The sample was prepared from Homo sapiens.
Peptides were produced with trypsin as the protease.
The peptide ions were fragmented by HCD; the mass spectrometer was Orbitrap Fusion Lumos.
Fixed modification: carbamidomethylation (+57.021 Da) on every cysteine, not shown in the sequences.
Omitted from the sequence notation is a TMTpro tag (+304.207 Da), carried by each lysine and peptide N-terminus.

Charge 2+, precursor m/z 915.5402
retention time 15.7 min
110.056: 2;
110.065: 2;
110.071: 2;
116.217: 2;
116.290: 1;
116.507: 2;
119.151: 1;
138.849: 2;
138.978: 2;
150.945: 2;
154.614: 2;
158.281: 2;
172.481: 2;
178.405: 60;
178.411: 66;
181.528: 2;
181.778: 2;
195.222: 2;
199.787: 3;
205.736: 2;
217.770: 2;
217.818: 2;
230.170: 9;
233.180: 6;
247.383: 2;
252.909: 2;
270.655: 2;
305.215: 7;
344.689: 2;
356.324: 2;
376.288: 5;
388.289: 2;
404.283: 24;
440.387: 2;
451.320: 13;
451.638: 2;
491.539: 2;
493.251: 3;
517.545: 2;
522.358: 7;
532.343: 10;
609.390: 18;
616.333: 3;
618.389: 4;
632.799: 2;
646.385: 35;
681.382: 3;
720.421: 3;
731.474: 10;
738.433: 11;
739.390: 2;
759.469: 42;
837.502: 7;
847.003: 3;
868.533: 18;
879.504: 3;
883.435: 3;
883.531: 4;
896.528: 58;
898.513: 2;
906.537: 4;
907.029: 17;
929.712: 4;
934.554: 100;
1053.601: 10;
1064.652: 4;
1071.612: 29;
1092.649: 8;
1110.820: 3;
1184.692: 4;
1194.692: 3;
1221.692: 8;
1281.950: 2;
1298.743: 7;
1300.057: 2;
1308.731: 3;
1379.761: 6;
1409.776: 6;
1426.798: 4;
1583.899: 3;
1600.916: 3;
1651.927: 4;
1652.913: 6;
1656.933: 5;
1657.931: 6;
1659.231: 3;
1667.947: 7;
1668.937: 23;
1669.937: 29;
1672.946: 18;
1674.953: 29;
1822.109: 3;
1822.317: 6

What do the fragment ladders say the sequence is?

Neutral precursor mass: 1829.066 Da, from m/z 915.5402 at charge 2+.

y ladder from the C-terminus, baseline water + proton = 19.018:
y1 451.320: +432.302 = K(+304.21)
y2 522.358: +71.038 = A
y3 609.390: +87.032 = S
y4 738.433: +129.043 = E
y5 837.502: +99.069 = V
y6 934.554: +97.052 = P
y7 1071.612: +137.058 = H
y8 1184.692: +113.080 = L/I
y9 1298.743: +114.051 = N
y10 1426.798: +128.055 = Q
From the last y ion up to MH+: 403.28 = V with the terminal +304.21

b series, N-terminal end first, starting from the mass of a proton (1.007):
b1 404.283: +403.276 = V with the terminal +304.21
b2 532.343: +128.060 = Q
b3 646.385: +114.042 = N
b4 759.469: +113.084 = L/I
b5 896.528: +137.059 = H
b7 1092.649: +196.121 = a mass that would fit P + V
b8 1221.692: +129.043 = E
b9 1308.731: +87.039 = S
b10 1379.761: +71.030 = A
Between the last b ion and the whole peptide (MH+ - H2O): 432.30 = K(+304.21)

Sequence matched: VQNIHPVESAK (theoretical mass 1829.066 Da). The ladders do not distinguish L from I.

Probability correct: 99%
Annotated peaks: 110.071 -> imm(H); 305.215 -> intact tag; 376.288 -> a1; 404.283 -> b1; 451.320 -> y1; 493.251 -> internal-QNIH; 522.358 -> y2; 532.343 -> b2; 609.390 -> y3; 618.389 -> a3; 646.385 -> b3; 681.382 -> b10-H2O++; 720.421 -> y4-H2O; 731.474 -> a4; 738.433 -> y4; 759.469 -> b4; 837.502 -> y5; 868.533 -> a5; 879.504 -> b5-NH3; 896.528 -> b5; 906.537 -> precursor-H2O++; 907.029 -> precursor-NH3++; 934.554 -> y6; 1053.601 -> y7-H2O; 1064.652 -> a7; 1071.612 -> y7; 1092.649 -> b7; 1184.692 -> y8; 1221.692 -> b8; 1298.743 -> y9; 1308.731 -> b9; 1379.761 -> b10; 1409.776 -> y10-NH3; 1426.798 -> y10